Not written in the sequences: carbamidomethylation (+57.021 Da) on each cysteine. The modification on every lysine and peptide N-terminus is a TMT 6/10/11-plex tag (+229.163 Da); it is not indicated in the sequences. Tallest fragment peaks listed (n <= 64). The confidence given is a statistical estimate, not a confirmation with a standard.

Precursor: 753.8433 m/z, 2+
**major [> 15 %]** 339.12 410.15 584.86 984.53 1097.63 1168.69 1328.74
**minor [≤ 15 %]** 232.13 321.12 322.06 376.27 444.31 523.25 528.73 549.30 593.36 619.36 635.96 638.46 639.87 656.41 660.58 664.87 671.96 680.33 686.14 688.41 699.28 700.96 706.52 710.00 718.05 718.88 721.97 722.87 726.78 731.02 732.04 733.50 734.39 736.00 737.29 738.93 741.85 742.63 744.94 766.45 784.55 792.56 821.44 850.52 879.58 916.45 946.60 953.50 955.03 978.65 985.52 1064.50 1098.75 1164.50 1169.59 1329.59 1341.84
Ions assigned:
- 339.12: y2
- 410.15: y3
- 523.25: y4
- 916.45: y7
- 1164.50: y9
- 444.31: b2
- 706.52: b4
- 821.44: b5
- 984.53: b6
- 1097.63: b7
- 1168.69: b8
- 1328.74: b9
- 321.12: y2-H2O
- 688.41: b4-H2O
- 744.94: precursor-H2O 2+
- 985.52: b6 M+1
- 1098.75: b7 M+1
- 1169.59: b8 M+1
- 1329.59: b9 M+1
Call: ITFDDYIACC (firm)
Mods: only the fixed ones
Chemical formula: C63[13C]4H100N13[15N]O21S2
Explained intensity: 68%
Protein: Sorcin (SRI, P30626)
Residues: 154-163
Protein's organism: Homo sapiens
Precursor neutral mass: 1505.672 Da
Termini: one end was not made by the enzyme

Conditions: The sample is from Homo sapiens. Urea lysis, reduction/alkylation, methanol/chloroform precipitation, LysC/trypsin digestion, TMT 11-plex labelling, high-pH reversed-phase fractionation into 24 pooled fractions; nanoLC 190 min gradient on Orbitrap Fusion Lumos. Recorded for this sample: run type: fraction series; strain: Jurkat; material: cells; health: T-cell acute lymphoblastic leukemia cell line; time: 4 hours; tmt channels: vehicle (DMSO) x3, ALV1 1 µM, ALV2 1 µM; fraction: 16. Proteolysis was carried out with trypsin. Fragmentation: CID; instrument: Orbitrap Fusion Lumos. Expect fragment mass errors of up to 0.5 m/z.